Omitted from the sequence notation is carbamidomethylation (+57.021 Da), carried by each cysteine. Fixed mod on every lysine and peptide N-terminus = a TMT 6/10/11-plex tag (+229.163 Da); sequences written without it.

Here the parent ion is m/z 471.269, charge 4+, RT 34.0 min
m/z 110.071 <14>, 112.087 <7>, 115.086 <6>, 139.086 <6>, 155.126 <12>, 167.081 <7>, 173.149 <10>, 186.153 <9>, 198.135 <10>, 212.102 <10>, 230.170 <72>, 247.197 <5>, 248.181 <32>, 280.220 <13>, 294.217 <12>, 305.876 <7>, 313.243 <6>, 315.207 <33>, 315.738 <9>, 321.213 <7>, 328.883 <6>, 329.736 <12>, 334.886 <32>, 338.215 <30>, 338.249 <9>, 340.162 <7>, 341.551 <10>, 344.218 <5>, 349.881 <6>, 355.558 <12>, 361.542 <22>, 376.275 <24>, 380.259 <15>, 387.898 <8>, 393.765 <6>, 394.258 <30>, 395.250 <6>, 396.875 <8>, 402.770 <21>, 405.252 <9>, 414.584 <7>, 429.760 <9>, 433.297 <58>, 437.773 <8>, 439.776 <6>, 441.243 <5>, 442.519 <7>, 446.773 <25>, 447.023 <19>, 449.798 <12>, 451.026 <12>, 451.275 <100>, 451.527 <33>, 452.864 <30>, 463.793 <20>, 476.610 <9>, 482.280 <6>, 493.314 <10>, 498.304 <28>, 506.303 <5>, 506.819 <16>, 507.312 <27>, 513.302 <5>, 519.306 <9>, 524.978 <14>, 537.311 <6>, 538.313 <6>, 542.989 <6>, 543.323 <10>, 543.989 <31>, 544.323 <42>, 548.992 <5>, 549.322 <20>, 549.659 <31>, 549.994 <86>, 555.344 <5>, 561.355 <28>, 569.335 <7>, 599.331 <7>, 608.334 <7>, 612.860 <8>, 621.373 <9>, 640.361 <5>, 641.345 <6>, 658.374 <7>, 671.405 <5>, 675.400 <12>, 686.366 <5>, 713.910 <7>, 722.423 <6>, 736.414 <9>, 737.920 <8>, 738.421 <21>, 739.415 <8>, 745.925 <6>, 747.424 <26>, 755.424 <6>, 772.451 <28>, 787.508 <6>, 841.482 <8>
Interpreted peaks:
376.275: y1 +K
433.297: y2 +G
561.355: y3 +Q
675.400: y4 +N
772.451: y5 +P
294.217: b1++ +K
329.736: b2++ +A
787.508: b3 +E
394.258: b3++
315.207: b4+++ +R
441.243: b7+++ +S(ph)PN
544.323: y3-NH3
658.374: y4-NH3
755.424: y5-NH3
599.331: y9-H3PO4++
463.793: b4-NH3++
506.819: b5-H3PO4++
555.344: b6-H3PO4++
446.773: prec-H3PO4++++
340.162: internal PNQ
112.087: R-NH3 immonium
230.170: intact tag
447.023: prec-H3PO4++++ M+1
Leading candidate: KAERS(ph)PNQGK
Chance of being right: 99%
Runners-up: nothing close
Formula: C69[13C]12H140N20[15N]3O25P | Theoretical neutral mass: 1881.0442 Da | Matched intensity: 31% | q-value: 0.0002 | From protein: Ribosome-binding protein 1 (RRBP1, Q9P2E9) | Position in protein: 529-538 | Observed mass: 1881.047 Da | Order taken from the database: none

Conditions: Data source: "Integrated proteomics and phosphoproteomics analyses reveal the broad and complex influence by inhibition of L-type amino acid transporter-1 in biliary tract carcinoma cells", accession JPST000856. Source species: Homo sapiens. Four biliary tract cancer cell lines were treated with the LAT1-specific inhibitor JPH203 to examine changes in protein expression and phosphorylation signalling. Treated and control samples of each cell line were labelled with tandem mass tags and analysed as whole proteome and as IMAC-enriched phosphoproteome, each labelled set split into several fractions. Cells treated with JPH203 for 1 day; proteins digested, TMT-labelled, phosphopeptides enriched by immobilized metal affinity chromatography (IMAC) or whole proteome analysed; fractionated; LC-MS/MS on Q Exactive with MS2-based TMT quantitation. enzyme=trypsin. Source instrument: Q Exactive.